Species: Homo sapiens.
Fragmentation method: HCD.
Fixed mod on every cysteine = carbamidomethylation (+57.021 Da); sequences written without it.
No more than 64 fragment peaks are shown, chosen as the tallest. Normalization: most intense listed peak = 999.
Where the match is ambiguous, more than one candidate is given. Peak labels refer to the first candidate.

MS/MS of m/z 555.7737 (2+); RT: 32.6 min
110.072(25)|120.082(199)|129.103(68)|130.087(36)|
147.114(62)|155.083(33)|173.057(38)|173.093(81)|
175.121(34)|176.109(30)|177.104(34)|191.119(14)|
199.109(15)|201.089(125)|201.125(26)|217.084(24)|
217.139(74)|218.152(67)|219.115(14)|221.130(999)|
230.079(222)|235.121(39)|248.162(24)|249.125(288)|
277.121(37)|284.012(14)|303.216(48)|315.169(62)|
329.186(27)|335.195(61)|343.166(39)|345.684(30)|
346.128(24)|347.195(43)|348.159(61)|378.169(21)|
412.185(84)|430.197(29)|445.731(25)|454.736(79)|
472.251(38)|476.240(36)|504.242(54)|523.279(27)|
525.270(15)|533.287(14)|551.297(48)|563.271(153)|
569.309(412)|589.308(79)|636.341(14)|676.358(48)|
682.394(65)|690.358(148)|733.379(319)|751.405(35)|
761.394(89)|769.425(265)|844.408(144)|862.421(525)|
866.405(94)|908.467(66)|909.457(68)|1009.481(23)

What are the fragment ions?
147.11 y1; 218.15 y2; 347.20 y3; 476.24 y4; 563.27 y5; 676.36 y6; 733.38 y7; 862.42 y8; 249.13 b2; 378.17 b3; 129.10 y1-H2O; 130.09 y1-NH3; 201.13 y2-NH3; 329.19 y3-H2O; 844.41 y8-H2O; 221.13 a2; 173.09 int EA-CO; 201.09 int EA; 217.08 int SE; 277.12 int FE; 346.13 int SEE; 120.08 immonium F

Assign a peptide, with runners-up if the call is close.
TFEGLSEEAK [very high]

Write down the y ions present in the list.
y1, y2, y3, y4, y5, y6, y7 and y8.